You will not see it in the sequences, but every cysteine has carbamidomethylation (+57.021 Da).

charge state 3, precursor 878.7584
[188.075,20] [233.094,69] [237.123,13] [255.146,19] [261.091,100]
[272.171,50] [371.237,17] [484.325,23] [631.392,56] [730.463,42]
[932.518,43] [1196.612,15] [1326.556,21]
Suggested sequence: MEFYGDRPDVDLTYSDVFLVPR (90%)
Mods: none; Calculated monoisotopic mass: 2633.2472 Da; Precursor error: +2.3 ppm; Explained intensity: 89%; Bonds covered: 8 of 21; Measured neutral mass: 2633.253 Da; Stretches of unproven order: M1-E2, F3-L12, T13-Y14, S15-D16, P21-R22
Labelled peaks: 272.171: y2, 371.237: y3, 484.325: y4, 631.392: y5, 730.463: y6, 932.518: y8, 1196.612: y10, 261.091: b2, 255.146: y2-NH3, 233.094: a2

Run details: Taxon: Microbacterium sp. LEw-1055. Conditions of this sample: strain: Viu22. Protease used: trypsin. Acquisition was done on Q Exactive HF.